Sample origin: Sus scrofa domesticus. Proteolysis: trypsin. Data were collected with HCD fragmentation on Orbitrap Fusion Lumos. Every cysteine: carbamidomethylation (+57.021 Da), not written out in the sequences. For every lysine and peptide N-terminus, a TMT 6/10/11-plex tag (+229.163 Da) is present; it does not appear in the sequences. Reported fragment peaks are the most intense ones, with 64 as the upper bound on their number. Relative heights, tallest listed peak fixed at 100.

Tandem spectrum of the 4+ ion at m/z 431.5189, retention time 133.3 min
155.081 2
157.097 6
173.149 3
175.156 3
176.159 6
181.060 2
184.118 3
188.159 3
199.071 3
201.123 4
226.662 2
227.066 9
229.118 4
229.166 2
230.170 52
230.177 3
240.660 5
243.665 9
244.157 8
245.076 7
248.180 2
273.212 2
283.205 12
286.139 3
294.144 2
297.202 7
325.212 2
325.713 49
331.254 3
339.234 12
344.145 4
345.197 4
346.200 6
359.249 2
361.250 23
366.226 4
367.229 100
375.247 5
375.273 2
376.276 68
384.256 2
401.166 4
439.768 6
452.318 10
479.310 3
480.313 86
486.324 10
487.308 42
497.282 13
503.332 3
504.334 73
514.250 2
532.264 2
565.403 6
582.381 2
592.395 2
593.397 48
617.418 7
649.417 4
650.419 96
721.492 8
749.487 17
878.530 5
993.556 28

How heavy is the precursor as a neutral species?
1722.046 Da [(m/z − 1.00728) × 4].

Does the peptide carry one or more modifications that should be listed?
Negative.

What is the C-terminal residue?
Residue: lysine (K).

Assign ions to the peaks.
376.28 (y_1 +K), 504.33 (y_2 +Q), 617.42 (y_3 +L), 367.23 (b_1 +H), 184.12 (b_1(2+)), 480.31 (b_2 +L), 240.66 (b_2(2+)), 593.40 (b_3 +L), 297.20 (b_3(2+)), 650.42 (b_4 +G), 325.71 (b_4(2+)), 749.49 (b_5 +V), 375.25 (b_5(2+)), 878.53 (b_6 +E), 439.77 (b_6(2+)), 993.56 (b_7 +D), 497.28 (b_7(2+)), 359.25 (y_1-17), 486.32 (y_2-18), 487.31 (y_2-17), 244.16 (y_2-17(2+)), 339.23 (a_1), 452.32 (a_2), 565.40 (a_3), 721.49 (a_5), 157.10 (int. GV), 201.12 (int. VE-28), 227.07 (int. ED-18), 229.12 (int. VE), 245.08 (int. ED), 286.14 (int. GVE), 344.15 (int. VED), 401.17 (int. GVED), 230.17 (whole tag)

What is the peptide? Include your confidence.
HLLGVEDLLQK
Match probability: 99%

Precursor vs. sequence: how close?
We calculate m/z 431.5184, so the error is +1.1 ppm.

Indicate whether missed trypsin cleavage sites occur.
None were missed.